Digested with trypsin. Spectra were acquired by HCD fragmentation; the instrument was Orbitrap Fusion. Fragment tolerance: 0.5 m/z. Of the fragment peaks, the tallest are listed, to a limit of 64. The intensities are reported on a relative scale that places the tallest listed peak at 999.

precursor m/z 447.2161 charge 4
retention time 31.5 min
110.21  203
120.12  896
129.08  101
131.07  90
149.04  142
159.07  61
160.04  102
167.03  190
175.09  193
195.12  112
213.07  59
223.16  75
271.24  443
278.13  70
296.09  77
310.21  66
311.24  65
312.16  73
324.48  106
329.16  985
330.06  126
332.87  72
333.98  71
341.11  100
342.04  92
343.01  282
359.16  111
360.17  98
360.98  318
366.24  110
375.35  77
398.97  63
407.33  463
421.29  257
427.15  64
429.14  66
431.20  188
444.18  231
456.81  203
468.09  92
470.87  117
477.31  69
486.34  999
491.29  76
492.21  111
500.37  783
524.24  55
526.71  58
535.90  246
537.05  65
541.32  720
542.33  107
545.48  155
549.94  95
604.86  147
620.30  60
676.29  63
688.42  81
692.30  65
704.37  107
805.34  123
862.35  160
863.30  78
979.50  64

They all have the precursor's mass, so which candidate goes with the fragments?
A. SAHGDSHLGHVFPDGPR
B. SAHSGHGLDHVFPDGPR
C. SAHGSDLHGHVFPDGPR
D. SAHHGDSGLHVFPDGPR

A, i.e. SAHGDSHLGHVFPDGPR.

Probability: 0.99
Assignments:
175.09 → y1
329.16 → y3
444.18 → y4
541.32 → y5
271.24 → y5++
688.42 → y6
159.07 → b2
296.09 → b3
468.09 → b5
692.30 → b7
805.34 → b8
862.35 → b9
500.37 → b10++
549.94 → b11++
312.16 → y3-NH3
427.15 → y4-NH3
524.24 → y5-NH3
131.07 → a2
120.12 → immonium F
542.33 → y5 isotope
863.30 → b9 isotope